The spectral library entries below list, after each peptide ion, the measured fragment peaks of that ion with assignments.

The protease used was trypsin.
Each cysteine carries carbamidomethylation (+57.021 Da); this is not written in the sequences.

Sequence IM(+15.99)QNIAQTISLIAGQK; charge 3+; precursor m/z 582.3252
120.081	19	?
126.032	2	?
129.102	9	y1-H2O
130.086	4	y1-NH3
133.085	3	?
136.076	17	?
143.117	4	?
147.112	8	y1
149.023	3	?
158.093	3	?
165.068	3	?
173.128	7	int(IS-CO)
180.102	26	?
181.060	3	?
187.144	17	int(TI-CO)
197.129	4	b2-CH4SO
200.103	9	int(AQ)
201.123	8	int(IS)
205.754	4	?
212.103	9	?
215.137	4	int(TI)
216.123	59	?
228.133	3	int(NI)
243.108	6	int(QN)
257.160	7	y2-H2O
258.144	8	y2-NH3
261.127	15	b2
272.132	4	?
275.171	4	y2
276.101	6	int(M(+15.99)Q)
283.140	6	?
284.160	4	?
297.156	4	?
299.173	4	int(NIA)
302.650	3	?
311.171	5	?
314.207	6	int(ISL)
332.191	32	y3
385.240	4	?
403.230	37	y4
413.202	4	?
503.227	42	b4
516.316	33	y5
552.310	6	b5-CH4SO
564.281	7	?
588.317	6	a5
616.313	34	b5
629.397	16	y6
665.398	5	?
670.323	15	b6-NH3
687.346	16	b6
716.430	100	y7
749.854	5	?
829.514	24	y8
898.452	5	b8-H2O
930.566	26	y9
1164.602	5	?
Estimated confidence: 0.99